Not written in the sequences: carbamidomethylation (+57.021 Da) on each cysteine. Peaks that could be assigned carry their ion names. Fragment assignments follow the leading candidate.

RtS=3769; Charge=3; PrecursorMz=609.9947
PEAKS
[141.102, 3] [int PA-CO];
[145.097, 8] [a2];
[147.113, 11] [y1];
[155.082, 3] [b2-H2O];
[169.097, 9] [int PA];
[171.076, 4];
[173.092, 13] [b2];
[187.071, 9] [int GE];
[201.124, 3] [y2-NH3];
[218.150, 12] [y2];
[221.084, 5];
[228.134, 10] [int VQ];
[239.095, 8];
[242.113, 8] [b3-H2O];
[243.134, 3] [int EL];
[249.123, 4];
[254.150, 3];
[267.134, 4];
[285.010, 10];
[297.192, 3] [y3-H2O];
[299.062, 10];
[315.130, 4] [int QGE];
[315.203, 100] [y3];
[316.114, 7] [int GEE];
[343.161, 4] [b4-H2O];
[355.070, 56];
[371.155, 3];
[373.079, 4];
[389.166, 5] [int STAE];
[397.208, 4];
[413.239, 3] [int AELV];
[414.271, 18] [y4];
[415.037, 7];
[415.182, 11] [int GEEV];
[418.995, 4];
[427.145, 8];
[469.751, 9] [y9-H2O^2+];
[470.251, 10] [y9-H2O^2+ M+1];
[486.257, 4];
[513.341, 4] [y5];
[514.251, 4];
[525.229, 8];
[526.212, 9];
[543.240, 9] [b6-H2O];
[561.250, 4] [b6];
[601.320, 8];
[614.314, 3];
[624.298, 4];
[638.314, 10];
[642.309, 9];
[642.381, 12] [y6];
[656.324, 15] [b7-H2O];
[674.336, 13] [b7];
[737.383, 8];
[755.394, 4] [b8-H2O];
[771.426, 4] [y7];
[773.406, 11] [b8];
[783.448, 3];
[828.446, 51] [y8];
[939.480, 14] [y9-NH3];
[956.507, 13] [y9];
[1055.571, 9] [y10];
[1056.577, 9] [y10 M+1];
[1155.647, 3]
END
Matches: {"ATSTAELVVQGEEVVPAK": "99%"}
Modifications: none
Molecular formula: C79H134N20O29
Intensity explained: 68%
Backbone bonds with an ion: 13 of 17
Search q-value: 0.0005
From protein: Titin (Ttn, A2ASS6)
Protein positions: 185-202
Species: Mus musculus

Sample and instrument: The sample is from Mus musculus. The sample: material: soleus muscle fiber sarcoplasm, laser-microdissected; extract: tryptic digest. The digesting enzyme was trypsin. Instrument = Q Exactive.